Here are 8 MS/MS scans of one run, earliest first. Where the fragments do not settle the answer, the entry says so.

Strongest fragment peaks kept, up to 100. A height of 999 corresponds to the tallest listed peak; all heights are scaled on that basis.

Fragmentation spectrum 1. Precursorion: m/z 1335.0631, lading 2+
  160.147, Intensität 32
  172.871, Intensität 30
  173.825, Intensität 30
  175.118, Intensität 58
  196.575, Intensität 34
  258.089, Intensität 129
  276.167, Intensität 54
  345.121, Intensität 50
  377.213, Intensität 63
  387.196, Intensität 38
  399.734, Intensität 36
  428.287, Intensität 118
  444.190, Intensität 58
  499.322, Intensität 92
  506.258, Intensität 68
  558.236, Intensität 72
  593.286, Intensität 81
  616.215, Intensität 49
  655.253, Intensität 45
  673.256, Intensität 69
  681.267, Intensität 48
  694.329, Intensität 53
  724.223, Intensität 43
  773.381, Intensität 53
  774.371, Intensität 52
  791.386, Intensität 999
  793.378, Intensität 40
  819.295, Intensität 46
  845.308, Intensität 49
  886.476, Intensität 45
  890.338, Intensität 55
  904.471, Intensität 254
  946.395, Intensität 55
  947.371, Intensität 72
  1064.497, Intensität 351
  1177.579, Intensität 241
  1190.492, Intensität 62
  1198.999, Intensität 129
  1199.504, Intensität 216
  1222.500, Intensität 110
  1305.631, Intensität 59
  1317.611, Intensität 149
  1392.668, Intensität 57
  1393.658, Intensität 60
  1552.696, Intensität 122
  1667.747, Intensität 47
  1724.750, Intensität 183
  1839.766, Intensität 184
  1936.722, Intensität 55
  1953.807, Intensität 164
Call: GTNPC[+57.0215]SVNN[+0.9840]GDC[+57.0215]SQLC[+57.0215]LPTSETTR (98%)
Cleavages seen: 18 of 23 | Source protein: Prolow-density lipoprotein receptor-related protein 1 (LRP1, Q07954) | Location: 1846-1869 | Species: Homo sapiens
Fragment annotation: y1 175.118, y2 276.167, y3 377.213, y4 506.258, y5 593.286, y6 694.329, y7 791.386, y8 904.471, y9 1064.497, y10 1177.579, y11 1305.631, y12 1392.668, y13 1552.696, y14 1667.747, y15 1724.750, y16 1839.766, y17 1953.807, y21^2 1198.999, y7-18 773.381, y7-17 774.371, y21-17^2 1190.492, int(PC[+57.0215]) 258.089, int(PC[+57.0215]S) 345.121, int(PC[+57.0215]SV) 444.190, int(PC[+57.0215]SVNN[+0.9840]) 673.256, y21^2+i 1199.504

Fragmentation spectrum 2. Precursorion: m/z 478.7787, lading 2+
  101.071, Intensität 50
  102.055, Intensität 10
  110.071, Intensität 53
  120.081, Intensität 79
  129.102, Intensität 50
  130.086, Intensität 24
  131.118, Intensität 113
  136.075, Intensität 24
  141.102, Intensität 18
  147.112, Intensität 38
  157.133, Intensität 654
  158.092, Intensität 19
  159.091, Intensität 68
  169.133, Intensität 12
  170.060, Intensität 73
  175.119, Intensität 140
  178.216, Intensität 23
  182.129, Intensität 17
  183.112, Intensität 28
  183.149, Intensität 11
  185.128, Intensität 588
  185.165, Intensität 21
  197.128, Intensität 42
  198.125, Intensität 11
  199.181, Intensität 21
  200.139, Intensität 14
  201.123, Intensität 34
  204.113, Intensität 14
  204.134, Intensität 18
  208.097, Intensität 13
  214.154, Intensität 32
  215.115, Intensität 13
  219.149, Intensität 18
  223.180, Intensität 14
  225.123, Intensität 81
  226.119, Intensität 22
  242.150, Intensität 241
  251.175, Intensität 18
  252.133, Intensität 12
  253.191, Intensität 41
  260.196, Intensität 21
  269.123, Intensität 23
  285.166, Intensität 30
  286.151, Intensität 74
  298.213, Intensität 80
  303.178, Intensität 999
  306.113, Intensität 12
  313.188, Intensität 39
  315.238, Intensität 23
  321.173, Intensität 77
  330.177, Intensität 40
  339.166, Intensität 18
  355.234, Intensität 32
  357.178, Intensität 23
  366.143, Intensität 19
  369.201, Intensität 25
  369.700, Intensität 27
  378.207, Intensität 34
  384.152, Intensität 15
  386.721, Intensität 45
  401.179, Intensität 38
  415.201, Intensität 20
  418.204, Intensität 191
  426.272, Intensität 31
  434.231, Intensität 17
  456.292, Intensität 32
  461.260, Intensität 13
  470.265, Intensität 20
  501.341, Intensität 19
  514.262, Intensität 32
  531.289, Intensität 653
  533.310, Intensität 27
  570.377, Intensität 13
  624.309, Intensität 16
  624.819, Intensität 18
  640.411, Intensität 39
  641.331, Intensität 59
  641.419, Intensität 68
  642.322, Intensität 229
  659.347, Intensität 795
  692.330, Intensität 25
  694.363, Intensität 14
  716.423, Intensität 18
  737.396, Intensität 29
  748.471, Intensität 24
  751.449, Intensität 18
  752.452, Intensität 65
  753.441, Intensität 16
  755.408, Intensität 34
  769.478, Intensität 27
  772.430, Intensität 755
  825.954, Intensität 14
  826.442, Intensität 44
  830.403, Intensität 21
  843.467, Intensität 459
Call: LALQLDQR (99%)
Cleavages seen: 7 of 7 | Source protein: Retinol dehydrogenase 5 (RDH5, Q92781) | Location: 44-51 | Species: Homo sapiens
Fragment annotation: y1 175.119, y2 303.178, y3 418.204, y4 531.289, y5 659.347, y5^2 330.177, y6 772.430, y6^2 386.721, y7 843.467, b2 185.128, b3 298.213, b4 426.272, y1-17 158.092, y2-18 285.166, y2-17 286.151, y3-17 401.179, y4-17 514.262, y5-18 641.331, y5-17 642.322, y5-18^2 321.173, y6-17 755.408, y6-17^2 378.207, y7-17 826.442, a2 157.133, p-17^2 470.265, int(LQ-28) 214.154, int(LQ) 242.150, int(ALQ) 313.188, int(LQL) 355.234, int(QLD) 357.178, immonium Q 101.071

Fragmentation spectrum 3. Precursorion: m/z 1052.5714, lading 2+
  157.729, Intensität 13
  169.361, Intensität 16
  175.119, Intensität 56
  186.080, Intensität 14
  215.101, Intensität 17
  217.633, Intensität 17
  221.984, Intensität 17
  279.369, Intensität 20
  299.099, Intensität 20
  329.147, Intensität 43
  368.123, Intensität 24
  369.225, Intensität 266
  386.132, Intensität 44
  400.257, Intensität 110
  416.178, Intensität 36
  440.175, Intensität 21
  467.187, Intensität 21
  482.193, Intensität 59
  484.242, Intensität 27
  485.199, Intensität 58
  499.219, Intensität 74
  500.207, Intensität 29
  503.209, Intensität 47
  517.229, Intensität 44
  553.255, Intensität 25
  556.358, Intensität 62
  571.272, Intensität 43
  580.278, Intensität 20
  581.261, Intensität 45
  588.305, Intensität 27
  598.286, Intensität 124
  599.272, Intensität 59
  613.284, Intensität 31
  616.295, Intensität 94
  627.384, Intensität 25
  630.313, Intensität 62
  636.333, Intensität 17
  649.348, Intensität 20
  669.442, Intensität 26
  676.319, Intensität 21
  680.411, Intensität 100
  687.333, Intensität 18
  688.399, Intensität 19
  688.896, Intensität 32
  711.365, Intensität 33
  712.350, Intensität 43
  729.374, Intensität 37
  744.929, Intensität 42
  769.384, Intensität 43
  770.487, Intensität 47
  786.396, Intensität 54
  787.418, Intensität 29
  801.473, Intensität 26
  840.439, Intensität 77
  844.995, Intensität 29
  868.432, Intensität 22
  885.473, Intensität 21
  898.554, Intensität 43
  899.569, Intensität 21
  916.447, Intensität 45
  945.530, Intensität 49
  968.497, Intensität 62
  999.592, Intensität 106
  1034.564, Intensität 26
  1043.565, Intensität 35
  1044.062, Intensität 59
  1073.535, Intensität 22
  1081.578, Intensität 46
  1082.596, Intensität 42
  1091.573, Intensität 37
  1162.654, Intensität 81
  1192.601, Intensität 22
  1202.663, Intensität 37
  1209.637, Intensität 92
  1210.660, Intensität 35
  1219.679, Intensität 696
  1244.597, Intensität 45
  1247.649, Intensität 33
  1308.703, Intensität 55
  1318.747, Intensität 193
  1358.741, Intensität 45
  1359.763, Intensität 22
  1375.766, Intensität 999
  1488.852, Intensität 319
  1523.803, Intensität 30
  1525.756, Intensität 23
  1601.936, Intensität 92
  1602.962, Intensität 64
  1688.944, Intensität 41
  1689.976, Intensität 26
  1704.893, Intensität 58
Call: VN[+0.9840]NSSLIGVGYTQTLRPGVK (95%)
Cleavages seen: 15 of 19 | Source protein: Non-selective voltage-gated ion channel VDAC2 (VDAC2, P45880) | Location: 248-267 | Species: Homo sapiens
Fragment annotation: y4 400.257, y5 556.358, y6 669.442, y7 770.487, y8 898.554, y9 999.592, y10 1162.654, y11 1219.679, y12 1318.747, y13 1375.766, y13^2 688.399, y14 1488.852, y14^2 744.929, y15 1601.936, y15^2 801.473, y16 1688.944, y16^2 844.995, y18^2 945.530, b2 215.101, b3 329.147, b4 416.178, b5 503.209, b6 616.295, b7 729.374, b8 786.396, b9 885.473, b16 1704.893, y11-17 1202.663, y13-17 1358.741, b5-18 485.199, b6-18 598.286, b6-17 599.272, b7-18 711.365, b7-17 712.350, b8-17 769.384, b9-17 868.432, p-18^2 1043.565, p-17^2 1044.062, y13^2+i 688.896

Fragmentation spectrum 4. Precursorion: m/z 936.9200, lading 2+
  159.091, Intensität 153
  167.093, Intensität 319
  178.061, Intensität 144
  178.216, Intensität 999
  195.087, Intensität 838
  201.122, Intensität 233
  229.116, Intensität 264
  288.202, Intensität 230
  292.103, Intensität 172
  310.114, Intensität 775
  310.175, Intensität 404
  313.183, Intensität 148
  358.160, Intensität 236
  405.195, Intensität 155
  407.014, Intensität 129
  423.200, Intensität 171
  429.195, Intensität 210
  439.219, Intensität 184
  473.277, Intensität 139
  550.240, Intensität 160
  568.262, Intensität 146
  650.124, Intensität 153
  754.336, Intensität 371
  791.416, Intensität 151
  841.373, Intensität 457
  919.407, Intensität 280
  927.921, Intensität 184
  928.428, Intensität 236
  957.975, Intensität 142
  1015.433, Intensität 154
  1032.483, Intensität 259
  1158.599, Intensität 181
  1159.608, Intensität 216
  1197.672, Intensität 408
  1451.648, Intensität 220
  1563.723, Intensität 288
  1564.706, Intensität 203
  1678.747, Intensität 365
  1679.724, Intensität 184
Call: GHDLNED[-18.0106]GLVSWEEYK (75%) or GHDLNE[-18.0106]DGLVSWEEYK (15%)
Same sequence; the site is what is uncertain.
Source protein: Calumenin (CALU, O43852) | Location: 115-130 | Species: Homo sapiens
Fragment annotation under the best match: y2 310.175, y3 439.219, y4 568.262, y5 754.336, y6 841.373, y13 1563.723, y14 1678.747, b2 195.087, b3 310.114, b4 423.200, b10 1032.483, y4-18 550.240, b3-18 292.103, b10-17 1015.433, a2 167.093, p-18^2 927.921, int(DL-28) 201.122, int(DL) 229.116, immonium W 159.091, p-18^2+i 928.428

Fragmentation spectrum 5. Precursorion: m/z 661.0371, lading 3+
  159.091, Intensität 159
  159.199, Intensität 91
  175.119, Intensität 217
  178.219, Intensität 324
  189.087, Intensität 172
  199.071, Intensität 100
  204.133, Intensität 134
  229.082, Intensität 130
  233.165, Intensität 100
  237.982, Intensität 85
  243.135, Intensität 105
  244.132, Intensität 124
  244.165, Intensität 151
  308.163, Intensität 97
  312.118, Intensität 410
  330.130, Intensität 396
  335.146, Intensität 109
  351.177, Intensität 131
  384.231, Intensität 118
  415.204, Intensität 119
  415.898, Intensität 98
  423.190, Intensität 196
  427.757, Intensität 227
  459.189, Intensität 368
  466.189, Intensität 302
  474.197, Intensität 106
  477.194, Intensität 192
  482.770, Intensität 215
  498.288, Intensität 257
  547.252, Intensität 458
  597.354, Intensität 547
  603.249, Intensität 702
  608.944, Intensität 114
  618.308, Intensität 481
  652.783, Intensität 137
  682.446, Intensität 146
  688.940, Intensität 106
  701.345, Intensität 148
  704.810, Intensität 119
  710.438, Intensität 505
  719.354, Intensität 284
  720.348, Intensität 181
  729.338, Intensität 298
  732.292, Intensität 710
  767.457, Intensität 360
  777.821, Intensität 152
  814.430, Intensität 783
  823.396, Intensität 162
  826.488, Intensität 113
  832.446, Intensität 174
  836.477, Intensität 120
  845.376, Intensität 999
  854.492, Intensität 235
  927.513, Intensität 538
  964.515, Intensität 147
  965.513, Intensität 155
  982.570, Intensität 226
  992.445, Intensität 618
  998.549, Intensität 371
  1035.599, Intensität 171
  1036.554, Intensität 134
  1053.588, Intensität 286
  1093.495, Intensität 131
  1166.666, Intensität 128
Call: TVREASGLLSLTSTLYLR as its M+1 isotope (35%)
Fragment annotation: y1 175.119, y9 1053.588, y10 1166.666, b7 701.345, b7^2 351.177, b8 814.430, b9 927.513, y9-17 1036.554

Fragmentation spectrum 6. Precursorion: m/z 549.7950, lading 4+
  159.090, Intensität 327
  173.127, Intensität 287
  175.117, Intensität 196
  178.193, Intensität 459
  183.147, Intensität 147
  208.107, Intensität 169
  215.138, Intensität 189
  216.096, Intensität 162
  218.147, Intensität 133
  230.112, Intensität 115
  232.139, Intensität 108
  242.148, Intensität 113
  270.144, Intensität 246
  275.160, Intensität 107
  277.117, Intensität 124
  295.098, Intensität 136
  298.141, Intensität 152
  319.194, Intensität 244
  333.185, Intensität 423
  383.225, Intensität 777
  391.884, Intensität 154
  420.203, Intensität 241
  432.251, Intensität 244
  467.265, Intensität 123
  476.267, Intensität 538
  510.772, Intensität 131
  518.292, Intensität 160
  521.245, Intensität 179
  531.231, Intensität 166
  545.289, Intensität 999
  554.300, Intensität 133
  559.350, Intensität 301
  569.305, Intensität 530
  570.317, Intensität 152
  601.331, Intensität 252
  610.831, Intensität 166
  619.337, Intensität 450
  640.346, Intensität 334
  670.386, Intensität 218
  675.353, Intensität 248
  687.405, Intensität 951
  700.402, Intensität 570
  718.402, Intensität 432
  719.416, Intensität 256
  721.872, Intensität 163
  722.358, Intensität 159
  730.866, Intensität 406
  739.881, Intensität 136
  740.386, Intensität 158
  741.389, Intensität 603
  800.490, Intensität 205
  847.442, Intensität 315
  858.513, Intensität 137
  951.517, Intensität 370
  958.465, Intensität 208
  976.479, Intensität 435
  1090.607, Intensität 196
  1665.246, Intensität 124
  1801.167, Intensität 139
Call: KLFETVEELSS[-18.0106]PLTAHVTGR (75%) or KLFETVEELS[-18.0106]SPLTAHVTGR (15%)
Same sequence; the site is what is uncertain.
Source protein: Retinoid isomerohydrolase (RPE65, Q16518) | Location: 14-33 | Species: Homo sapiens
Fragment annotation under the best match: y1 175.117, y2 232.139, y3 333.185, y4 432.251, y5 569.305, y6 640.346, y7 741.389, y9 951.517, y9^2 476.267, y10^2 510.772, y11^2 554.300, y12^2 610.831, y13^2 675.353, y14^2 739.881, b4 518.292, b5 619.337, b6 718.402, b7 847.442, b8 976.479, b9^2 545.289, y9-18^2 467.265, y14-18^2 730.866, b5-18 601.331, b6-18 700.402, b8-18 958.465, int(LT) 215.138, int(LSS[-18.0106]) 270.144, int(FE) 277.117, int(PLTA) 383.225, y14^2+i 740.386

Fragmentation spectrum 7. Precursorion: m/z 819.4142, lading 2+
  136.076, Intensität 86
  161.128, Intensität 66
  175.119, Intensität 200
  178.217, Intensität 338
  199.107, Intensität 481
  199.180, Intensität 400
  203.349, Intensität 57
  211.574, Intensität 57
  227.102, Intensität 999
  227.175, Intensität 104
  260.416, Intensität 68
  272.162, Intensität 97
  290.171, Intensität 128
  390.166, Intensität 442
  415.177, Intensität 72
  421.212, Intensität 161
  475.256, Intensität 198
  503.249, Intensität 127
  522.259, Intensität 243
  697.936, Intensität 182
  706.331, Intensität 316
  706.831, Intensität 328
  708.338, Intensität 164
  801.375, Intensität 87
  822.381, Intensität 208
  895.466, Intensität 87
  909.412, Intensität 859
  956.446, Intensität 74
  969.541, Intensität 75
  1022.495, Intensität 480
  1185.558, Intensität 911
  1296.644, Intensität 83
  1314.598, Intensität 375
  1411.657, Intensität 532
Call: ILPEYLSNWTME[+14.0157]K (70%) or ILPEYLSNWTMEK[+14.0157] (20%)
Same sequence; the site is what is uncertain.
Source protein: Apoptosis-inducing factor 1, mitochondrial (AIFM1, O95831) | Location: 343-355 | Species: Homo sapiens
Fragment annotation under the best match: y2 290.171, y3 421.212, y4 522.259, y5 708.338, y6 822.381, y7 909.412, y8 1022.495, y9 1185.558, y10 1314.598, y11 1411.657, y11^2 706.331, b2 227.175, y2-18 272.162, a2 199.180, int(PE-28) 199.107, int(PE) 227.102, int(PEY) 390.166, int(LPEY) 503.249, immonium Y 136.076, y11^2+i 706.831

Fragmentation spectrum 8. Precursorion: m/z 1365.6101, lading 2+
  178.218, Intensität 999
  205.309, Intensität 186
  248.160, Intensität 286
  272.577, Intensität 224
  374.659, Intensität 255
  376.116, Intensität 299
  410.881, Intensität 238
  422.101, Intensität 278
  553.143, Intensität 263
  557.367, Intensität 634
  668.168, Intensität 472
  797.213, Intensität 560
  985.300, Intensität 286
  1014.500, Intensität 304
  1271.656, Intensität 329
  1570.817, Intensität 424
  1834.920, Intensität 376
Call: C[+39.9949]DYMDEVTYGELEKEEAQPIVTK (40%)
Fragment annotation: y2 248.160, y5 557.367, y14 1570.817, y16 1834.920, b3 422.101, b4 553.143, b5 668.168, b6 797.213, int(MDE) 376.116

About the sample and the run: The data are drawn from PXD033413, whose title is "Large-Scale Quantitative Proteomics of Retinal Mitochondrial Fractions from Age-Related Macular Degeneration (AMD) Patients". Material from Homo sapiens was analysed. The sample: material: retinal pigment epithelium, organelle-enriched fraction; clinical group: early AMD (Minnesota Grading System stage 2). The protease here was trypsin. The mass spectrometer used for acquisition was Orbitrap Fusion Lumos.